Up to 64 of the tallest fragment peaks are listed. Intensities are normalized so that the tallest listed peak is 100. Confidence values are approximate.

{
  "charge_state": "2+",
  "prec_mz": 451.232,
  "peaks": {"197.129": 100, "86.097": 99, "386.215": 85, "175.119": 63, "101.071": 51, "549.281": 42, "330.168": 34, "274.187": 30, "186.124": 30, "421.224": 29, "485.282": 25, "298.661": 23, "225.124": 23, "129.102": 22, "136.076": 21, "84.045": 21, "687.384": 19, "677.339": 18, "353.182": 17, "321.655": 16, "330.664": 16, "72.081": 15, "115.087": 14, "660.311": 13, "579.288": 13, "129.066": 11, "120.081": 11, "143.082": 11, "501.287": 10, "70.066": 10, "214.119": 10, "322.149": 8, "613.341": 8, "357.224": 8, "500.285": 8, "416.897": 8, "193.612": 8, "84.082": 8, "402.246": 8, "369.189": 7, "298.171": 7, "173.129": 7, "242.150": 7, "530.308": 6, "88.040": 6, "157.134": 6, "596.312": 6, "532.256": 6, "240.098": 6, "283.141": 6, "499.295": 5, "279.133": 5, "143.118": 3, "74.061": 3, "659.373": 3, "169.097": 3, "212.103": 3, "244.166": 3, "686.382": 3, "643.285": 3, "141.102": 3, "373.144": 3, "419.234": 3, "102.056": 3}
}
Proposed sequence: [-17.0265]-QIQQM[+15.9949]VR
Certainty: confident
Elemental formula: C37H64N12O12S
Backbone bonds with an ion: 5 of 6
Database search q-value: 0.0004
Residues the ladder does not order: Q1-I2
Peak annotations:
- 72.081: imm. V
- 84.045: a1
- 86.097: imm. L/I
- 101.071: imm. Q
- 175.119: y1
- 197.129: a2
- 225.124: b2
- 242.150: internal-IQ
- 274.187: y2
- 330.664: y5-NH3²⁺
- 353.182: b3
- 357.224: y3-CH4SO
- 419.234: parent-CH4SO²⁺
- 421.224: y3
- 485.282: y4-CH4SO
- 532.256: y4-NH3
- 549.281: y4
- 613.341: y5-CH4SO
- 660.311: y5-NH3
- 677.339: y5

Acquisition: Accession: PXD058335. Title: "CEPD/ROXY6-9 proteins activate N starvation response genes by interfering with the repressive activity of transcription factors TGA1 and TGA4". The sample analysed here came from Arabidopsis thaliana. Conditions of this sample: strain: Col-0; material: root; treatment: biotin 150 µM, 1 h; extract: streptavidin pull-down of biotinylated proteins. Digestion protease: trypsin. MS used: Q Exactive HF. These are deconvoluted peaks, so an ion of higher charge, the precursor included, can appear at its 1+ m/z.